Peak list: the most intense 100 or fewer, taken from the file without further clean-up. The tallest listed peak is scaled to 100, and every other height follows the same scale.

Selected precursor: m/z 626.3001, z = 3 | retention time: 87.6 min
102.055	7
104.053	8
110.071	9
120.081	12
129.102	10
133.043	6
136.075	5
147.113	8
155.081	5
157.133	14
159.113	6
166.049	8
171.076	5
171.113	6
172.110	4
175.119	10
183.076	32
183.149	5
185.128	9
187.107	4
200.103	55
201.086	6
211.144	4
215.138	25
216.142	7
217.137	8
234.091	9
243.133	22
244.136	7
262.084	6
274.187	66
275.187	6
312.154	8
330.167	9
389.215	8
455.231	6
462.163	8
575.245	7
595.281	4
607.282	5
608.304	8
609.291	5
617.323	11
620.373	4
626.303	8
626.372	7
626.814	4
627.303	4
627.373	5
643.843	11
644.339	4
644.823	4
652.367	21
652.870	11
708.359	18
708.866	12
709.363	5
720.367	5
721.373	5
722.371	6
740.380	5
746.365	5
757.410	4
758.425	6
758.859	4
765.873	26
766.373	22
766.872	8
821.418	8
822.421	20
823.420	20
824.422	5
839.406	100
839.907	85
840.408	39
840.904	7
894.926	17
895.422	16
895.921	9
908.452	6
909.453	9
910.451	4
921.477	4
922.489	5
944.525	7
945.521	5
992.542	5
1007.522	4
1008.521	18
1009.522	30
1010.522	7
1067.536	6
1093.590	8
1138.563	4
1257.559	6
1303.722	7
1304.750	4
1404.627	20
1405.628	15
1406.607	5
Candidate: AQFDEALREAELDDVR
How sure: strong, 90%
Explained intensity: 50%
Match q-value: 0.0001
Explained peaks: y1 = 175.12, y2 = 274.19, y3 = 389.22, y5 = 617.32, y6 = 746.37, y11(2+) = 643.84, y12(2+) = 708.36, y13(2+) = 765.87, y14(2+) = 839.41, b2 = 200.10, y15-NH3(2+) = 894.93, b2-NH3 = 183.08, a2 = 172.11, prec(3+) = 626.30, immonium E = 102.06, immonium F = 120.08, y2 iso1 = 275.19, y11(2+) iso1 = 644.34, y12(2+) iso1 = 708.87, y12(2+) iso2 = 709.36, y13(2+) iso1 = 766.37, y13(2+) iso2 = 766.87, y14(2+) iso1 = 839.91, y14(2+) iso2 = 840.41, y14(2+) iso3 = 840.90, y15-NH3(2+) iso1 = 895.42, y15-NH3(2+) iso2 = 895.92
Probably mixed in: C[Carbamidomethyl]TAEIPLTDAM[Oxidation]IASLKK (3+, m/z 626.66): y1 = 147.11, b2 = 262.08, b4 = 462.16, b5 = 575.25, y9 = 992.54, y10 = 1093.59, y12 = 1303.72

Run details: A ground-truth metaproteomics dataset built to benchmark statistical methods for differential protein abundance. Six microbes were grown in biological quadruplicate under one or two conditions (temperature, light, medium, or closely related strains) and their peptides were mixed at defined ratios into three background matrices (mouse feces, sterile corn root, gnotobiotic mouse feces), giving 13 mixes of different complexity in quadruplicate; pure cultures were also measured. Digestion enzyme: trypsin. Data were collected with HCD fragmentation on Orbitrap Exploris 480.